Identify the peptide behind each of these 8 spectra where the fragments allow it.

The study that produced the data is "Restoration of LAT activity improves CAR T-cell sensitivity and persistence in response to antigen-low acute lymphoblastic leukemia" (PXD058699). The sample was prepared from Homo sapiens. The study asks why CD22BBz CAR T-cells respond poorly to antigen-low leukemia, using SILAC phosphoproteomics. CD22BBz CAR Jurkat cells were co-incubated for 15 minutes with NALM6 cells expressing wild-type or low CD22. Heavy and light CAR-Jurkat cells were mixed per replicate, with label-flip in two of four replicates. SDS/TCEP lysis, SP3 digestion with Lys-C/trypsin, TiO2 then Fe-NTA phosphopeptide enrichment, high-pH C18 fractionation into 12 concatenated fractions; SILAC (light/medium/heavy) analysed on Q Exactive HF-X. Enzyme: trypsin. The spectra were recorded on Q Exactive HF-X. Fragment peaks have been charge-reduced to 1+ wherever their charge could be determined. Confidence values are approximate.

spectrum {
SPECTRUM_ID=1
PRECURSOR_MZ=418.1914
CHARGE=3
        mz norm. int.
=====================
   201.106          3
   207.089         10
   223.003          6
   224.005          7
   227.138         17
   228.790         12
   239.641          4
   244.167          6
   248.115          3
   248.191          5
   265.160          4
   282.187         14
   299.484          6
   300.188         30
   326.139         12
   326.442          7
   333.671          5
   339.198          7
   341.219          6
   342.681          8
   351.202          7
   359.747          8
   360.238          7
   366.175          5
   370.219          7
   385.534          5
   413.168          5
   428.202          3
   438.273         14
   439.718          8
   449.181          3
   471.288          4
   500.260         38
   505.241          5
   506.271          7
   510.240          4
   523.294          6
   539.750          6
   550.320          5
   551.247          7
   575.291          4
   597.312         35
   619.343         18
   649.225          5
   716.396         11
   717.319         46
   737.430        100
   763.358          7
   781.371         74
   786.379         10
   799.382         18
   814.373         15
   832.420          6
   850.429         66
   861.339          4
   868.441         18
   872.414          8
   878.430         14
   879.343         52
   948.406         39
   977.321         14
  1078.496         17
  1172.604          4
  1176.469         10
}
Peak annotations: 244.167 y2; 341.219 y3; 438.273 y4; 551.247 b4; 227.138 y2-NH3; 550.320 b5-H3PO4; 717.319 b6-H3PO4; 814.373 b7-H3PO4; 385.534 precursor-H3PO4+++
Proposed sequence: RRAS(+79.97)PS(+79.97)PPPK (probable, 90%)
Elemental formula: C47H83N17O19P2
Share of listed intensity explained: 13%
Cleavages seen: 4 of 9
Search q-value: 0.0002
Precursor neutral mass: 1251.552 Da

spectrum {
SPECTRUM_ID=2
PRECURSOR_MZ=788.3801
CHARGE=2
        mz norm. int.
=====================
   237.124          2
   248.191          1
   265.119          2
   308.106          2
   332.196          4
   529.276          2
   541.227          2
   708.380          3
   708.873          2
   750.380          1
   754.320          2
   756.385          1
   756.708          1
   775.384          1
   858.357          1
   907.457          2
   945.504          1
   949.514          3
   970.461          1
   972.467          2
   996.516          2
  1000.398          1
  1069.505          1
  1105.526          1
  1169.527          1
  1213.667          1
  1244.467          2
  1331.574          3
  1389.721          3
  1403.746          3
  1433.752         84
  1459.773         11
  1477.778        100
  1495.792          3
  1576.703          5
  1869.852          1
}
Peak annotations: 265.119 b2; 949.514 b9; 529.276 y5-H3PO4; 1213.667 y12-H3PO4; 775.384 b8-H2O; 237.124 a2
Proposed sequence: TYSLGSALRPS(+79.97)TSR (unlikely, 25%); else TYSLGSALRPSTS(+79.97)R (unlikely, 20%); else TYSLGSALRPST(+79.97)SR (unlikely, 15%); else anything else (possible, 40%)
These differ only in where the modification sits.
Precursor neutral mass: 1574.746 Da

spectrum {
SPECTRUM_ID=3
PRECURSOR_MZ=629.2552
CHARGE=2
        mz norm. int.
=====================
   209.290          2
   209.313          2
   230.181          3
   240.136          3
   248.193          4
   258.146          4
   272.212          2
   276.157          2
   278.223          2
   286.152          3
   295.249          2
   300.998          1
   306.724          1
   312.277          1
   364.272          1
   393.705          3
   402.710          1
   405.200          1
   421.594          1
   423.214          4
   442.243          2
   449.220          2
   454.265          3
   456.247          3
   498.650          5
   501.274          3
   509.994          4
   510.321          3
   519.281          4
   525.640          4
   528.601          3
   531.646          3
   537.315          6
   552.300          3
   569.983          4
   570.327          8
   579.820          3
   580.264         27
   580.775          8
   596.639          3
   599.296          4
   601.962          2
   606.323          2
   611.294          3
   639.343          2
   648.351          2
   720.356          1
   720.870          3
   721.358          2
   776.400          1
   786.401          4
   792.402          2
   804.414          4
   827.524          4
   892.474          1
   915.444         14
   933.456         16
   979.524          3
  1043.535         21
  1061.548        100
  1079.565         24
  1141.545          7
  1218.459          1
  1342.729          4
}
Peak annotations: 276.157 y2; 286.152 b2; 423.214 b3; 258.146 y2-H2O; 570.327 y5-H3PO4; 405.200 b3-H2O; 580.264 precursor-H3PO4++
Proposed sequence: REHS(+79.97)PS(+79.97)KEK (probable, 90%)
Elemental formula: C45H78N16O22P2
Share of listed intensity explained: 13%
Cleavages seen: 3 of 8
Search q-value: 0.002
Precursor neutral mass: 1256.496 Da

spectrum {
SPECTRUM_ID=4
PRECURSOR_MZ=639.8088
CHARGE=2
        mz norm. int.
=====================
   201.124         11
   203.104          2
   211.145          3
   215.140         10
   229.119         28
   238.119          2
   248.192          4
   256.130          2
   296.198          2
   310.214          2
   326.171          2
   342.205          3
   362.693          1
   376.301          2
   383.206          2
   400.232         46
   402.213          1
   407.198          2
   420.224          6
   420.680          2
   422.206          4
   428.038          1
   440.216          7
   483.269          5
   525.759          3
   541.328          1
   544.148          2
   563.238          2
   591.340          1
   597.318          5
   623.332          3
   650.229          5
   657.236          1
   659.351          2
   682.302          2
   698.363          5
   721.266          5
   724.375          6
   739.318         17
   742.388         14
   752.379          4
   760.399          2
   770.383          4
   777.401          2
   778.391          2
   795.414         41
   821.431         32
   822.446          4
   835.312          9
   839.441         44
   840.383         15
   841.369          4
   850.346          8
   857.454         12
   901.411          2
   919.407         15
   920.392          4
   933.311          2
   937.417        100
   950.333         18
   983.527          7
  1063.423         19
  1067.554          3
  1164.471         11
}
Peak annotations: 400.232 y3; 682.302 y5; 739.318 y6; 420.680 y7++; 937.417 y8; 525.759 y9++; 229.119 b2; 342.205 b3; 597.318 b6; 698.363 b7; 383.206 y3-NH3; 483.269 y4-H3PO4; 563.238 y4-H2O; 742.388 y7-H3PO4; 839.441 y8-H3PO4; 919.407 y8-H2O; 920.392 y8-NH3; 420.224 y8-H3PO4++; 1067.554 y10-H3PO4; 201.124 a2; 211.145 IP internal; 238.119 PTG-H2O internal; 256.130 PTG internal; 326.171 DIP internal
Proposed sequence: LDIPTGTT(+79.97)PQR (confident, 99%)
Elemental formula: C51H88N15O21P
Share of listed intensity explained: 55%
Cleavages seen: 7 of 10
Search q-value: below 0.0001
Precursor neutral mass: 1277.603 Da

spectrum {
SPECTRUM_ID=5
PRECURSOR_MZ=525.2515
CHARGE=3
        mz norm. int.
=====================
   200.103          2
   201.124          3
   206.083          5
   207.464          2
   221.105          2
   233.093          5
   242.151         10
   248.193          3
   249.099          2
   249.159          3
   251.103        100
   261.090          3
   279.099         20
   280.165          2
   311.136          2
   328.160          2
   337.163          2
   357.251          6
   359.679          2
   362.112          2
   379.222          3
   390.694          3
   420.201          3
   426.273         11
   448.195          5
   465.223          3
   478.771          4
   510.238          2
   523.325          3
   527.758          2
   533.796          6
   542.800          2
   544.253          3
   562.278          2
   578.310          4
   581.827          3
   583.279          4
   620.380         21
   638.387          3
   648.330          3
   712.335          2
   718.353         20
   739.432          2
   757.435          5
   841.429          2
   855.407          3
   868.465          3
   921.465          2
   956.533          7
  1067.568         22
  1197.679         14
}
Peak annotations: 357.251 y3; 718.353 y6; 359.679 y6++; 855.407 y7; 527.758 y9++; 648.330 y11++; 279.099 b2; 426.273 y4-H3PO4; 523.325 y5-H3PO4; 620.380 y6-H3PO4; 757.435 y7-H3PO4; 379.222 y7-H3PO4++; 956.533 y9-H3PO4; 478.771 y9-H3PO4++; 542.800 y10-H3PO4++; 583.279 y10-NH3++; 1197.679 y11-H3PO4; 261.090 b2-H2O; 251.103 a2; 200.103 QA internal; 242.151 LQ internal; 328.160 QAQ internal; 337.163 AQH internal; 362.112 PPS(+79.97) internal; 465.223 QAQH internal
Proposed sequence: DYLQAQHPPS(+79.97)PIK (confident, 99%)
Elemental formula: C68H105N18O23P
Share of listed intensity explained: 73%
Cleavages seen: 5 of 12
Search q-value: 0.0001
Precursor neutral mass: 1572.733 Da

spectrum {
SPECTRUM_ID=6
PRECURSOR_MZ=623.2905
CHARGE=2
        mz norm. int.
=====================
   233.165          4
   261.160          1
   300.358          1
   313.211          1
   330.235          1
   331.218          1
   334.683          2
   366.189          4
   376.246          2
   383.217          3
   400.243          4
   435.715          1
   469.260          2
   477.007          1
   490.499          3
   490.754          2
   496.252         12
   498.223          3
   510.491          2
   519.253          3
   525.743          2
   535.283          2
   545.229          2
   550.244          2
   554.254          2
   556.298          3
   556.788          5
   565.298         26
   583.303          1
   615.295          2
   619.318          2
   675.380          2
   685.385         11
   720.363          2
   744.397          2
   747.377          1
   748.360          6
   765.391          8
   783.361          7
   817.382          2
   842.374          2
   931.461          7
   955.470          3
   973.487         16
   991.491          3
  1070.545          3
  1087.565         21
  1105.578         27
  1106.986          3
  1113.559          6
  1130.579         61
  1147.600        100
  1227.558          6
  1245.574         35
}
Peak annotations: 331.218 y2; 783.361 y5; 261.160 b2; 619.318 b5; 748.360 b6; 313.211 y2-H2O; 400.243 y3-H3PO4; 685.385 y5-H3PO4; 817.382 b7-H3PO4; 973.487 b8-H3PO4; 233.165 a2; 720.363 a6; 1245.574 precursor
Proposed sequence: FISDRES(+79.97)RR (probable, 90%)
Elemental formula: C48H81N18O19P
Share of listed intensity explained: 21%
Cleavages seen: 5 of 8
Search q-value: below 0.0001
Precursor neutral mass: 1244.566 Da

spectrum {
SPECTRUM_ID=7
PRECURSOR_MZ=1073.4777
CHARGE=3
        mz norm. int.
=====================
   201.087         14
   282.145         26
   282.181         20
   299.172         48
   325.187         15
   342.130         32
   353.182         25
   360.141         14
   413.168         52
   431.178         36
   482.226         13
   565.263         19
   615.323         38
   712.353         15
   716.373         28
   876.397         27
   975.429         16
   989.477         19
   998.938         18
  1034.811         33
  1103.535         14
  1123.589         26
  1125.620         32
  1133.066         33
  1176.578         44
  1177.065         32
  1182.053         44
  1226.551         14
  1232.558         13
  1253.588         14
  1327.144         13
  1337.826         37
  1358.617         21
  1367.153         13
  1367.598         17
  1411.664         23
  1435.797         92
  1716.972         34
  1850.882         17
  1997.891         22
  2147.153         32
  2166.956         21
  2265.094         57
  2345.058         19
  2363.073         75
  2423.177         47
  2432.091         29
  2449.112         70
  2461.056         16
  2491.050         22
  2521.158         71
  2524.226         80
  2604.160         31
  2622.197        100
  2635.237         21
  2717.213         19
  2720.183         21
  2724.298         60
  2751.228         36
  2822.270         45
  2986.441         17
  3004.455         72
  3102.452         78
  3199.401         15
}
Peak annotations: 615.323 y5; 716.373 y6; 876.397 y7; 989.477 y8; 1103.535 y9; 1232.558 y10; 2461.056 y21; 2720.183 y24; 299.172 b3; 1358.617 y12-H3PO4; 998.938 y17-H3PO4++; 2166.956 y19-H3PO4; 2363.073 y21-H3PO4; 1182.053 y21-H3PO4++; 2521.158 y23-H3PO4; 2622.197 y24-H3PO4; 2751.228 y25-H3PO4; 2822.270 y26-H3PO4; 1411.664 y26-H3PO4++; 282.145 b3-NH3; 353.182 b4-NH3; 482.226 b5-NH3; 1253.588 b24-H3PO4++
Proposed sequence: QGLAETASPVAVSLRS(+79.97)DGS(+79.97)ENLC(+57.02)TPQQSR (possible, 55%); else QGLAETASPVAVS(+79.97)LRSDGS(+79.97)ENLC(+57.02)TPQQSR (possible, 40%); else QGLAETASPVAVS(+79.97)LRS(+79.97)DGSENLC(+57.02)TPQQSR (unlikely, 5%)
These differ only in where the modification sits.
Precursor neutral mass: 3217.411 Da

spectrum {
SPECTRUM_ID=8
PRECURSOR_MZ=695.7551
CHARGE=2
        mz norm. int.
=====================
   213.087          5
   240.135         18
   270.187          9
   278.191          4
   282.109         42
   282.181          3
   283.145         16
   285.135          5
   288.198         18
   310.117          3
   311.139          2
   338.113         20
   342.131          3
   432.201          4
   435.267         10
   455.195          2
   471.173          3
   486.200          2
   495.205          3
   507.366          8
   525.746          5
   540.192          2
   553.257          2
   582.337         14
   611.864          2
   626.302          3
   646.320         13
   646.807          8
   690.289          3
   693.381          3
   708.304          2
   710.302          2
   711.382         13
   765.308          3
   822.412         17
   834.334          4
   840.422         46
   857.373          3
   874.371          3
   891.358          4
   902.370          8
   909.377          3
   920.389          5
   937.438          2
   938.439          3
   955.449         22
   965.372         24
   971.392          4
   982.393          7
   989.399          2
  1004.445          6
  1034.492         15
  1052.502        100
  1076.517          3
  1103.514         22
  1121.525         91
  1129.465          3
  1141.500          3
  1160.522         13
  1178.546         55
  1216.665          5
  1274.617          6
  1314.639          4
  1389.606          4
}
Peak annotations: 626.302 y5; 311.139 b2; 982.393 y9-H3PO4; 1129.465 y10-H3PO4; 283.145 a2
Proposed sequence: YFDS(+79.97)GDYNMAK (probable, 90%)
Elemental formula: C58H80N13O23PS
Share of listed intensity explained: 4%
Cleavages seen: 2 of 10
Precursor neutral mass: 1389.496 Da